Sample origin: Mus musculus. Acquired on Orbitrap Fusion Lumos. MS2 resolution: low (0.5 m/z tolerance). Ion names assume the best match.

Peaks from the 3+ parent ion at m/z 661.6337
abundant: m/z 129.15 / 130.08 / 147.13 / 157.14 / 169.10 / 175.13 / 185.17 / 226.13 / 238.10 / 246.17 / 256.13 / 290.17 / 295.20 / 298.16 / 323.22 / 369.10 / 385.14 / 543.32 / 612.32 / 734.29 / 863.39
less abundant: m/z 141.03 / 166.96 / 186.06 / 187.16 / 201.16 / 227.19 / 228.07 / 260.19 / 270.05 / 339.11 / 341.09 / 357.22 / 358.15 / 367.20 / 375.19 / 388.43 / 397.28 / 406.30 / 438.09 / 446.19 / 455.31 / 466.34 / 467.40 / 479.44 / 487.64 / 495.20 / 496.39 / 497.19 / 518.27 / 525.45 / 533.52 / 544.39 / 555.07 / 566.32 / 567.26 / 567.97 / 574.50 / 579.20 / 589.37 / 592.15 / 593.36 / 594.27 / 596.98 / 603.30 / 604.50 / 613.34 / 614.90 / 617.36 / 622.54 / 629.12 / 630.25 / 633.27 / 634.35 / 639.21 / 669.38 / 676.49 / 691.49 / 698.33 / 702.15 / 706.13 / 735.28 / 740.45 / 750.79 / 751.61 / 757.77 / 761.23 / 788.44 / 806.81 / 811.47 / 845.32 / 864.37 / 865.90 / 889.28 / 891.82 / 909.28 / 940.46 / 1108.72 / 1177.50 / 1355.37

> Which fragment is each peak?
147.13: y1+, 246.17: y2+, 375.19: y3+, 446.19: y4+, 543.32: y5+, 455.31: y8++, 185.17: b2+, 256.13: b3+, 385.14: b4+, 129.15: y1-H2O+, 612.32: y6-H3PO4+, 740.45: y7-H3PO4+, 811.47: y8-H3PO4+, 238.10: b3-H2O+, 367.20: b4-H2O+, 157.14: a2+, 357.22: y3-H2O+ or a4+, 544.39: y5+ isotope, 613.34: y6-H3PO4+ isotope

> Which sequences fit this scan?
1. SPAEPKS(ph)PAEAKS(ph)PAEVK, 99%

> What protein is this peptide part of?
Neurofilament heavy polypeptide (Nefh, P19246), residues 685 to 702.

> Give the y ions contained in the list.
y1, y2, y3, y4, y5 and y8.

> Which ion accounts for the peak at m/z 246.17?
Assignment for m/z 246.17: y2+, i.e. the last 2 residues (VK), charge 1+.